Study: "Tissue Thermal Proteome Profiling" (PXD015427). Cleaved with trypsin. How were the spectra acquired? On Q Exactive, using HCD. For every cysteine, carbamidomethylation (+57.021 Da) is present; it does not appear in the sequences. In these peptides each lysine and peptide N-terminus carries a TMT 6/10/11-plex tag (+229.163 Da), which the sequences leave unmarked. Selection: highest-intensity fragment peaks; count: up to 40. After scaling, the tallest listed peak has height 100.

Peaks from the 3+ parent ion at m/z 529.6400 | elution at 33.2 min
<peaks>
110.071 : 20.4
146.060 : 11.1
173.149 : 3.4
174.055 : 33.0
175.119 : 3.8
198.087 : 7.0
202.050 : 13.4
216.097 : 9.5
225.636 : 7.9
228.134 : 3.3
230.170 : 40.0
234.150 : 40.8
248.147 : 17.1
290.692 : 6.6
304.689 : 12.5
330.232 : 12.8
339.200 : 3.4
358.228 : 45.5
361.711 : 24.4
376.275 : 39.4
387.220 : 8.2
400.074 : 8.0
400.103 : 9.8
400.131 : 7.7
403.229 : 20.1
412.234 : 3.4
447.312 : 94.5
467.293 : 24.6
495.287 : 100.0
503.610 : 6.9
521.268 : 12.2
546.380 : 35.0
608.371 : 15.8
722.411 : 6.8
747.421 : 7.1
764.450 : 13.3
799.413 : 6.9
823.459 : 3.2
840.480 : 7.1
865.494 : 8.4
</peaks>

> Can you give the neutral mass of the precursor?
1585.898 Da, where the mass equals 3 times (m/z − 1.00728).

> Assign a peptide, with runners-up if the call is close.
QHINTW(+31.99)VAK - 90%

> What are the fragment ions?
immonium H 110.071; internal NT-H2O 198.087; internal NT 216.097; internal IN 228.134; cleaved tag 230.170; b(2)++ 248.147; b(3)++ 304.689; a(1)+ 330.232; b(1)+ 358.228; b(4)++ 361.711; y(1)+ 376.275; b(5)-H2O++ 403.229; b(5)++ 412.234; y(2)+ 447.312; a(2)+ 467.293; b(2)+ 495.287; b(6)++ 521.268; y(3)+ 546.380; b(3)+ 608.371; b(4)+ 722.411; y(4)-NH3+ 747.421; y(4)+ 764.450; b(5)+ 823.459; y(5)+ 865.494

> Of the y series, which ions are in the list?
y1, y2, y3, y4 and y5.

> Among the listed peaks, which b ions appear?
b1, b2, b3, b4, b5 and b6.

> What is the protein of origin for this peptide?
Serine (or cysteine) peptidase inhibitor, clade B, member 6e (Serpinb6e, A0A8I6A713), residues 179 to 187; the same sequence is also encoded elsewhere (other genes: 3).